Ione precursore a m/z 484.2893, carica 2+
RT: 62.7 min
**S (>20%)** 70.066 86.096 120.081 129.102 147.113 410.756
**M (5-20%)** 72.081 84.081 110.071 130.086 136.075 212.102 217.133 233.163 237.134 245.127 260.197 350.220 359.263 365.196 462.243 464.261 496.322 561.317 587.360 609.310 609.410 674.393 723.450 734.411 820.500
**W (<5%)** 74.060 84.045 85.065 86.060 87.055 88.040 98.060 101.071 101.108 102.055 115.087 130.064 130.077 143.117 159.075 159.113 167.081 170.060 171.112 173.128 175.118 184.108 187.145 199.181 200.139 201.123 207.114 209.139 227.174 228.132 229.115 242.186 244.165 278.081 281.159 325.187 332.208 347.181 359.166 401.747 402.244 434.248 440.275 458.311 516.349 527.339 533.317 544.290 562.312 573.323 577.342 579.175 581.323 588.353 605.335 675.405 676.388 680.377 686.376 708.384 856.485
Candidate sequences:
1. FPNLHVLK | almost certain, 99%
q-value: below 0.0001
Protein's organism: Saccharomyces cerevisiae
Interpreted peaks: imm(P) 70.066 | imm(V) 72.081 | imm(K-NH3) 84.081 | imm(L/I) 86.096 | imm(N) 87.055 | imm(K) 101.108 | imm(H) 110.071 | imm(F) 120.081 | y1-H2O 129.102 | y1-NH3 130.086 | y1 147.113 | internal-PN-CO 184.108 | internal-NL-CO 200.139 | internal-HV-CO 209.139 | internal-PN 212.102 | a2 217.133 | internal-NL 228.132 | internal-HV 237.134 | y2-H2O 242.186 | b2 245.127 | y2 260.197 | internal-PNL 325.187 | internal-LHV 350.220 | b3 359.166 | y3 359.263 | y7-NH3++ 402.244 | y7++ 410.756 | internal-PNLH 462.243 | internal-NLHV 464.261 | y4 496.322 | b5 609.310 | y5 609.410 | internal-PNLHVL 674.393 | b6 708.384 | y6 723.450 | y7 820.500

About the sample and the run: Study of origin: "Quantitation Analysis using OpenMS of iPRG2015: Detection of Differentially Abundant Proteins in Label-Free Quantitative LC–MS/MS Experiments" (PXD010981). Sample: Saccharomyces cerevisiae. Experimental condition: strain: S288c (ATCC 204508); material: tryptic digest of whole cells with spiked-in protein digests; spike-in mixture: sample 1. Digestion protease: trypsin. Instrument used: Q Exactive. Fragmentation used: HCD.